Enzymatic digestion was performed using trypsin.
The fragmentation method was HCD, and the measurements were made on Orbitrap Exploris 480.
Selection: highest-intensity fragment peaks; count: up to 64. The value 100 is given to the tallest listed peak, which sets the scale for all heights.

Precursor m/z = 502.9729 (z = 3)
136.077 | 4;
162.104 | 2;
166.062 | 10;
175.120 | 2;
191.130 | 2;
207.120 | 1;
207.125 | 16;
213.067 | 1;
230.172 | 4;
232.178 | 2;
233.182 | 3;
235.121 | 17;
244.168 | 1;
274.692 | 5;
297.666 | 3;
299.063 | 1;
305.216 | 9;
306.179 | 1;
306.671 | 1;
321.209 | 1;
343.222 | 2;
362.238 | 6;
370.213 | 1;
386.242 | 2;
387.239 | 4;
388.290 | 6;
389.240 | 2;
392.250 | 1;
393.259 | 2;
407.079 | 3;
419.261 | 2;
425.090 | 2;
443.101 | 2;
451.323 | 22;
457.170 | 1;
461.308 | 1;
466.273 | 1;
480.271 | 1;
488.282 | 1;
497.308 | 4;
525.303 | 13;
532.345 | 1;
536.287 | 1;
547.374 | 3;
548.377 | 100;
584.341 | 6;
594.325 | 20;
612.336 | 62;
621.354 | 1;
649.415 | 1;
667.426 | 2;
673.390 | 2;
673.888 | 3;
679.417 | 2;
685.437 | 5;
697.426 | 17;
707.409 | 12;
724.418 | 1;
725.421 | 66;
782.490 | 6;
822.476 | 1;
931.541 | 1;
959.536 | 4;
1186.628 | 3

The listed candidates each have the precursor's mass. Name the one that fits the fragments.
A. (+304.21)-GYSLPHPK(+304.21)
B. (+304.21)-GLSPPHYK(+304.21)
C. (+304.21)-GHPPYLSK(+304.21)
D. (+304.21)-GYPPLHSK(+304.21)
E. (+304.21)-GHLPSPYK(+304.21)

A, peptide (+304.21)-GYSLPHPK(+304.21). Looking at matched b and y ions, we get 13 for A, 2 for B, 2 for C, 3 for D and 2 for E.

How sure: confident
Peak identities:
136.077 immonium Y
207.125 internal PH-CO
235.121 internal PH
274.692 y2²⁺
305.216 whole tag
343.222 y3²⁺
362.238 b1
451.323 y1
480.271 b6²⁺
497.308 a2
525.303 b2
548.377 y2
584.341 a3
594.325 b3-H2O
612.336 b3
667.426 y3-H2O
685.437 y3
697.426 a4
707.409 b4-H2O
725.421 b4
782.490 y4
822.476 b5
931.541 a6
959.536 b6